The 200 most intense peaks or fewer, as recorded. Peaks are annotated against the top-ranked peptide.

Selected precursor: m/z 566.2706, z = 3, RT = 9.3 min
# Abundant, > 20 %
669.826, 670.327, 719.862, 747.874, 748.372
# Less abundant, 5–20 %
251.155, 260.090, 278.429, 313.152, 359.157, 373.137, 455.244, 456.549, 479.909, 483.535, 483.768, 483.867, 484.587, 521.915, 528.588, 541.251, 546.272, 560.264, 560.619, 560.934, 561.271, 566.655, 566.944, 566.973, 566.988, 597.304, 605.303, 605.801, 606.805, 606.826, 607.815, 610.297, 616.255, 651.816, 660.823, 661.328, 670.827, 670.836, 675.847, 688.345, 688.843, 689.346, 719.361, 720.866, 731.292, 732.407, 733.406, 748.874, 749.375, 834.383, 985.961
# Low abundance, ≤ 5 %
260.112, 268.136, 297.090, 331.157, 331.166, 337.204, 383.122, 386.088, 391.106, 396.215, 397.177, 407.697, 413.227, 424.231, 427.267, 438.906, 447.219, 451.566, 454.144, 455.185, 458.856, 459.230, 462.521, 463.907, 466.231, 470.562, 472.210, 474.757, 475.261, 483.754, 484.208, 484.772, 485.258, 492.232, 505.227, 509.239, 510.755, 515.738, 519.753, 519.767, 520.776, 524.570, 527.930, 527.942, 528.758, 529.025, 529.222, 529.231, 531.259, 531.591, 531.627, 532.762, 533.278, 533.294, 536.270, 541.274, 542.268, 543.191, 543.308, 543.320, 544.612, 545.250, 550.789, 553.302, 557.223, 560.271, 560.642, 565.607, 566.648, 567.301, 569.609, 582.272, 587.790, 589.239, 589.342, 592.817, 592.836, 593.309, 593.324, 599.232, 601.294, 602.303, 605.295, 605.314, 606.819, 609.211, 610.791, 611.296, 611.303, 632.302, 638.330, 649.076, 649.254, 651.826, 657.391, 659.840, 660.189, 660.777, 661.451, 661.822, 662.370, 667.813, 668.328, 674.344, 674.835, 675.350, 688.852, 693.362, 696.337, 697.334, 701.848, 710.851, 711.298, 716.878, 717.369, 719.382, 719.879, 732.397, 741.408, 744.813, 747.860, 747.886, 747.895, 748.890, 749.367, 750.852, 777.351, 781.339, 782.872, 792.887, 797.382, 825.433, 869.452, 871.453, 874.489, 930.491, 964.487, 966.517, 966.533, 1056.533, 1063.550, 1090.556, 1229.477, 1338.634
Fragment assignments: 260.090 b3+, 359.157 b4+, 373.137 internal EQD, 396.215 y3+, 474.757 y8-H2O++, 475.261 y8-H2O++ 13C, 479.909 y12+++, 483.768 y8++, 527.930 y14+++, 532.762 y9-NH3++, 533.278 y4+, 541.274 y9++, 560.264 precursor-H2O+++, 599.232 b6-NH3+, 605.303 y10++, 605.801 y10++ 13C, 616.255 b6+, 660.823 y11-H2O++, 661.328 y11-H2O++ 13C, 669.826 y11++, 670.327 y11++ 13C, 670.827 y11++ 13C2, 710.851 y12-NH3++, 719.361 y12++, 731.292 b7+, 732.407 y6+, 747.874 y13++, 748.372 y13++ 13C, 748.874 y13++ 13C2, 749.375 y13++ 13C3, 782.872 y14-NH3++, 869.452 y7+, 966.517 y8+, 1063.550 y9-H2O+, 1338.634 y11+
Ranked matches:
1) DSGVEQDPHAKHLYT 99%
Mass error: +2.8 ppm | Species: Mus musculus | Precursor neutral mass: 1695.790 Da

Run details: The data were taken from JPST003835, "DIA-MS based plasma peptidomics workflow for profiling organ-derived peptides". In terms of species, the sample is from Mus musculus. No digest: the peptides were measured without adding a protease. Data acquired on timsTOF HT.